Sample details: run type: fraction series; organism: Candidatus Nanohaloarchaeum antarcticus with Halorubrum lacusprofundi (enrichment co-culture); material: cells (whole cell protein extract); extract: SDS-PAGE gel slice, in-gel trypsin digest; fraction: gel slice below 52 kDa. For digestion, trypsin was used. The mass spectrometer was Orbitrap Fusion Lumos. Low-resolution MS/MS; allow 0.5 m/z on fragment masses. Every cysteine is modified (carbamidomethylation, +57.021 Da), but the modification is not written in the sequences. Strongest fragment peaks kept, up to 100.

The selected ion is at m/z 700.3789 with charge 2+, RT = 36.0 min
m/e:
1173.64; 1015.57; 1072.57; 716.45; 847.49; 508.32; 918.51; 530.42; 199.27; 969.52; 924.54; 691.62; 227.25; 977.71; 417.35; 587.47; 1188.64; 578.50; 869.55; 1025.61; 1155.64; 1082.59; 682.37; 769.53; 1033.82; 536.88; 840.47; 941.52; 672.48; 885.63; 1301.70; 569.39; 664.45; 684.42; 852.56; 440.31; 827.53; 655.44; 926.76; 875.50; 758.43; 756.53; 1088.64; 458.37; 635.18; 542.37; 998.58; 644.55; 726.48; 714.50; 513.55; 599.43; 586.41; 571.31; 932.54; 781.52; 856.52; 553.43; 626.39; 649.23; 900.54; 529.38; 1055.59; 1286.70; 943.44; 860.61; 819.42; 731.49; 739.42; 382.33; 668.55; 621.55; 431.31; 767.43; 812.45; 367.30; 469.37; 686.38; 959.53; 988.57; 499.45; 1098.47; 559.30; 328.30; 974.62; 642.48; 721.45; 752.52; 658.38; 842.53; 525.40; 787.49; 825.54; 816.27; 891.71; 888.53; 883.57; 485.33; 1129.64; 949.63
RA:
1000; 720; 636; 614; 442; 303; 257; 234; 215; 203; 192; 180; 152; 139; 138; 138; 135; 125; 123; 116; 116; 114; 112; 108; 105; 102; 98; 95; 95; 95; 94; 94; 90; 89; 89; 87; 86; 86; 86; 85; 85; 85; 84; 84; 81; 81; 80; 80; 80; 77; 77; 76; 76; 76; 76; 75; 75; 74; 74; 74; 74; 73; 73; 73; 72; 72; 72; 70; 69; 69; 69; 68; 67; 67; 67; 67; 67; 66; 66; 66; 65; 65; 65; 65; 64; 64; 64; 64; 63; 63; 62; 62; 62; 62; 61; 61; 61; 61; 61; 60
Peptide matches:
1) LLTGPAMWIQNR: 99%
Modifications: none
Formula: C63H102N18O16S
Calculated mass: 1398.7442 Da
Error: -0.7 ppm
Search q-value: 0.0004
Peaks accounted for:
| m/z | ion |
|---|---|
| 199.27 | a2 |
| 227.25 | b2 |
| 328.30 | b3 |
| 367.30 | b4-H2O |
| 417.35 | y3 |
| 508.32 | y8^2 |
| 525.40 | a6 |
| 530.42 | y4 |
| 536.88 | y9^2 |
| 553.43 | b6 |
| 578.50 | y10-H2O^2 |
| 587.47 | y10^2 |
| 684.42 | b7 |
| 691.62 | precursor-H2O^2 |
| 716.45 | y5 |
| 842.53 | a8 |
| 847.49 | y6 |
| 852.56 | b8-H2O |
| 900.54 | y7-H2O |
| 918.51 | y7 |
| 998.58 | y8-NH3 |
| 1015.57 | y8 |
| 1055.59 | y9-NH3 |
| 1072.57 | y9 |
| 1155.64 | y10-H2O |
| 1173.64 | y10 |
| 1286.70 | y11 |